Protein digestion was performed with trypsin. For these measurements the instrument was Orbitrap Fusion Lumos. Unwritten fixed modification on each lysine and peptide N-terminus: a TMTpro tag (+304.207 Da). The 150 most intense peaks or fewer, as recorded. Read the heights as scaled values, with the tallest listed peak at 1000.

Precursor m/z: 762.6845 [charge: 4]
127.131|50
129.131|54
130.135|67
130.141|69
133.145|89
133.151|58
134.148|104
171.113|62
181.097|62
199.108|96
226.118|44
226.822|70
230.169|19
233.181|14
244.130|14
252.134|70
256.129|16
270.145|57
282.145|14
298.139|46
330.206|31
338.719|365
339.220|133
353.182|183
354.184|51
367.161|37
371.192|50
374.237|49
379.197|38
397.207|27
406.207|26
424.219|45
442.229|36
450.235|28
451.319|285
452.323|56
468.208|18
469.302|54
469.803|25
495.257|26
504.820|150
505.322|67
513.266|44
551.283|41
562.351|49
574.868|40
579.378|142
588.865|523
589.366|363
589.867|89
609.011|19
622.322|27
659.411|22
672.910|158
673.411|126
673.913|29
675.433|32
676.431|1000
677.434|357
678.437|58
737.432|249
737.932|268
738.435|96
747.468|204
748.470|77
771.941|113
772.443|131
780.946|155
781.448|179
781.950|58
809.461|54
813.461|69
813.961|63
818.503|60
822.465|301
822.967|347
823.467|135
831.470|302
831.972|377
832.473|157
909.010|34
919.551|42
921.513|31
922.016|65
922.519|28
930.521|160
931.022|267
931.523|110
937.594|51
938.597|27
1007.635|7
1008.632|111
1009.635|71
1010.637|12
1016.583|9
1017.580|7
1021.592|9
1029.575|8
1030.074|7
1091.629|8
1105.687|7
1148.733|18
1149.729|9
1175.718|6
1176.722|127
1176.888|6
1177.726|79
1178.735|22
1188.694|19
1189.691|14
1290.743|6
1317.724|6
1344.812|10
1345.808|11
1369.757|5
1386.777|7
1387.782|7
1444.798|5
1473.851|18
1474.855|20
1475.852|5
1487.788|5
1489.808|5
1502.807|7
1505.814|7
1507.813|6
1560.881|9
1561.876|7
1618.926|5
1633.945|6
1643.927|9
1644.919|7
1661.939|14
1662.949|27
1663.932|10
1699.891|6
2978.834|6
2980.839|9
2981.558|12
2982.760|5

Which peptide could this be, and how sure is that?
- KAEAPAPAESTPTPTATAAPQK: almost certain

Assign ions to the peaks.
127.131 -> reporter ion, 129.131 -> reporter ion, 130.135 -> reporter ion, 130.141 -> reporter ion, 133.145 -> reporter ion, 133.151 -> reporter ion, 134.148 -> reporter ion, 171.113 -> internal-TP-CO, 181.097 -> internal-TP-H2O, 199.108 -> internal-TP, 226.118 -> internal-PQ, 244.130 -> internal-ATA, 252.134 -> internal-PTA-H2O, 270.145 -> internal-PTA, 298.139 -> internal-EAP, 330.206 -> y3-NH3++, 338.719 -> y3++, 339.220 -> y3++ iso1, 371.192 -> internal-TPTA, 374.237 -> y4++, 397.207 -> internal-TPTP, 442.229 -> internal-PTATA, 451.319 -> y1, 452.323 -> y1 iso1, 469.302 -> b3++, 469.803 -> b3++ iso1, 504.820 -> b4++, 505.322 -> b4++ iso1, 513.266 -> internal-PTATAA, 562.351 -> y2-NH3, 579.378 -> y2, 588.865 -> b6++, 589.366 -> b6++ iso1, 589.867 -> b6++ iso2, 672.910 -> b8++, 673.411 -> b8++ iso1, 673.913 -> b8++ iso2, 676.431 -> y3, 677.434 -> y3 iso1, 678.437 -> y3 iso2, 737.432 -> b9++, 737.932 -> b9++ iso1, 738.435 -> b9++ iso2, 747.468 -> y4, 748.470 -> y4 iso1, 771.941 -> b10-H2O++, 772.443 -> b10-H2O++ iso1, 780.946 -> b10++, 781.448 -> b10++ iso1, 781.950 -> b10++ iso2, 818.503 -> y5, 822.465 -> b11-H2O++, 822.967 -> b11-H2O++ iso1, 823.467 -> b11-H2O++ iso2, 831.470 -> b11++, 831.972 -> b11++ iso1, 832.473 -> b11++ iso2, 919.551 -> y6, 921.513 -> b13-H2O++, 922.016 -> b13-NH3++, 922.519 -> b13-NH3++ iso1, 930.521 -> b13++, 931.022 -> b13++ iso1, 931.523 -> b13++ iso2, 937.594 -> b3, 938.597 -> b3 iso1, 1008.632 -> b4, 1009.635 -> b4 iso1, 1010.637 -> b4 iso2, 1016.583 -> precursor+++, 1029.575 -> b15++, 1030.074 -> b15++ iso1, 1091.629 -> y8, 1105.687 -> b5, 1148.733 -> a6, 1149.729 -> a6 iso1, 1176.722 -> b6, 1177.726 -> b6 iso1, 1178.735 -> b6 iso2, 1188.694 -> y9, 1189.691 -> y9 iso1, 1344.812 -> b8, 1345.808 -> b8 iso1, 1369.757 -> y11-NH3, 1473.851 -> b9, 1474.855 -> b9 iso1, 1475.852 -> b9 iso2, 1560.881 -> b10, 1561.876 -> b10 iso1, 1633.945 -> a11, 1643.927 -> b11-H2O, 1644.919 -> b11-H2O iso1, 1661.939 -> b11, 1662.949 -> b11 iso1

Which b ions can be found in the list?
b3, b4, b5, b6, b8, b9, b10, b11, b13 and b15.

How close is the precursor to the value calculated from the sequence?
The deviation from the calculated m/z of 762.6853 is -1.0 ppm.

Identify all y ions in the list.
y1, y2, y3, y4, y5, y6, y8 and y9.